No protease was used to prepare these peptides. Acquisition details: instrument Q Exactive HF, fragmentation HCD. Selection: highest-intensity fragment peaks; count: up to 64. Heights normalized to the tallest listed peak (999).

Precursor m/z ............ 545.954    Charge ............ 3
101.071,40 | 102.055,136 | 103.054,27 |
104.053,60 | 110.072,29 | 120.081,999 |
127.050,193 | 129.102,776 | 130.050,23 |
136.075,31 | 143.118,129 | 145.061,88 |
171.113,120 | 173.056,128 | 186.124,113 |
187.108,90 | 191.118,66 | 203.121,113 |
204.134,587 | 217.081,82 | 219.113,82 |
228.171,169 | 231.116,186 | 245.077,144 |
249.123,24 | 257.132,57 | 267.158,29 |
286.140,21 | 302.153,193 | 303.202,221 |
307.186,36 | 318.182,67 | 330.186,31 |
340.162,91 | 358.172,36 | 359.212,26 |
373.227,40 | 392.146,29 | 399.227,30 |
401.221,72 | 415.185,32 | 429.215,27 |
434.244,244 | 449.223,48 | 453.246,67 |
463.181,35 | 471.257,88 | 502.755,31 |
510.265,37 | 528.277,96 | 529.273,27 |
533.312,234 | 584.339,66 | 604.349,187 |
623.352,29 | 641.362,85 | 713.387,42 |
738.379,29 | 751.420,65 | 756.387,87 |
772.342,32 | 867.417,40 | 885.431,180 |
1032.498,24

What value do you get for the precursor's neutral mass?
1634.840 Da [(m/z − 1.00728) × 3].

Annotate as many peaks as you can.
y2: 204.134
y3: 303.202
y4: 434.244
y5: 533.312
y5^2: 267.158
y6: 604.349
y7: 751.420
b2: 173.056
b4: 358.172
b5: 471.257
b6: 528.277
b7: 641.362
b8: 756.387
b9: 885.431
b10: 1032.498
y2-H2O: 186.124
y2-NH3: 187.108
b4-H2O: 340.162
b5-H2O: 453.246
b6-H2O: 510.265
b7-H2O: 623.352
b8-H2O: 738.379
b9-H2O: 867.417
a2: 145.061
int IG-CO: 143.118
int IG: 171.113
int FA-CO: 191.118
int VM-CO: 203.121
int DE-CO: 217.081
int FA: 219.113
int VK: 228.171
int VM: 231.116
int DE: 245.077
int GID: 286.140
int AVM: 302.153
int FAV: 318.182
int VMV: 330.186
int MVK: 359.212
int DEF: 392.146
int AVMV: 401.221
int GIDE: 415.185
int FAVM: 449.223
int DEFA: 463.181
E immonium: 102.055
M immonium: 104.053
F immonium: 120.081

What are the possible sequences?
GDGKIGIDEFAVMVKG (99%)

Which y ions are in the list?
y2, y3, y4, y5, y6 and y7.

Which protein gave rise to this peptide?
Parvalbumin (B9VJM3), residues 94 to 109; number of other genes with the same peptide: 1.

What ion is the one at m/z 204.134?
At m/z 204.134: y2, corresponding to the last 2 residues (KG), charge 1+.